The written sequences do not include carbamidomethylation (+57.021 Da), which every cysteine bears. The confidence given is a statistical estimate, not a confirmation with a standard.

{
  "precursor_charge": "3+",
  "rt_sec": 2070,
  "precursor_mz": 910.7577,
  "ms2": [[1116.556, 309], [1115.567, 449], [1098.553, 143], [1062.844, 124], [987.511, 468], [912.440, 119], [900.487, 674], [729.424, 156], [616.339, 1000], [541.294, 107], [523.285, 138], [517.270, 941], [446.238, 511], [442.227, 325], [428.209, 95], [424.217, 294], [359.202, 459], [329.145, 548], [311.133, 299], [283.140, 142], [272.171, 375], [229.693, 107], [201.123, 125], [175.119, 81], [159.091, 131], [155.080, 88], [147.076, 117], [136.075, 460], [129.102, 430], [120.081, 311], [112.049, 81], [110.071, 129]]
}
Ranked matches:
  EAGAIVTDFAGGTDYM[Oxidation]QSGNIVASSPR - secure
Mods: oxidation on M16
Elemental formula: C115H180N32O43S
Error: -3.3 ppm
Explained intensity: 81%
Bonds covered: 13 of 26
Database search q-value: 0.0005
Protein match: Nus factor SuhB (VC_0745, Q9KTY5)
Neutral mass: 2729.251 Da
Order not fixed by the main ion series: E1-A4, T7-M16, G19-N20
Identified fragments: 616.339 is y_6 | 517.270 is y_5 | 900.487 is y_9 | 329.145 is b_4 | 446.238 is y_4 | 987.511 is y_10 | 136.075 is Y immonium | 359.202 is y_3 | 1115.567 is y_11 | 272.171 is y_2 | 442.227 is b_5 | 120.081 is F immonium | 311.133 is b_4-H2O | 424.217 is b_5-H2O | 729.424 is y_7 | 1098.553 is y_11-NH3 | 523.285 is b_6-H2O | 201.123 is int VT | 541.294 is b_6 | 175.119 is y_1

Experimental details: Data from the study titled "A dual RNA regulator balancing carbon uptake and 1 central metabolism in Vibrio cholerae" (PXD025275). The sample is from Vibrio cholerae O1 biovar El Tor str. N16961. Experimental condition: material: cell lysate immunoprecipitate; genotype: wild type with SPA-tagged vcdP over-expression plasmid; treatment: anti-FLAG pull-down; medium: LB; time: mid-log phase. Digest: trypsin. Mass spectrometer Q Exactive Plus, fragmentation HCD.